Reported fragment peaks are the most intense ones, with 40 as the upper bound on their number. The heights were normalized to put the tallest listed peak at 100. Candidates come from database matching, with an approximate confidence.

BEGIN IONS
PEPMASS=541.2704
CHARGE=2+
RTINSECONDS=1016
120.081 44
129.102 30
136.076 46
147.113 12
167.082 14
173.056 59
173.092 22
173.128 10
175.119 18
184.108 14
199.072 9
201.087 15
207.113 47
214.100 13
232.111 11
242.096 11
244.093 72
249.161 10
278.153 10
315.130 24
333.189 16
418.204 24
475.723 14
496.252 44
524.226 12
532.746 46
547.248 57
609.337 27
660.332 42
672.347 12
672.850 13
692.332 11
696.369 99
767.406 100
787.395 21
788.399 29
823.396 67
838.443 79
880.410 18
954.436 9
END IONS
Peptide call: DGAAASIYGTR
Reliability: almost certain
Modifications: none; Elemental formula: C45H72N14O17; Mass error: +5.8 ppm; Cleavages seen: 8 of 10; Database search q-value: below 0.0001; Organism: Cellulophaga lytica; Measured neutral mass: 1080.526 Da
Fragment matches: 175.119 is y_1, 333.189 is y_3, 496.252 is y_4, 609.337 is y_5, 696.369 is y_6, 767.406 is y_7, 838.443 is y_8, 173.056 is b_2, 244.093 is b_3, 315.130 is b_4, 136.076 is imm(Y)
Looks chimeric with: QMYIEERN (2+), giving 418.204 is y_3, 547.248 is y_4, 660.332 is y_5, 823.396 is y_6, 954.436 is y_7

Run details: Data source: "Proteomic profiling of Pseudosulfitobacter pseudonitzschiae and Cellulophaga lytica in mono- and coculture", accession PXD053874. The study's record names Cellulophaga lytica and Pseudosulfitobacter pseudonitzschiae. The protease here was trypsin. Instrument: Orbitrap Exploris 480, HCD.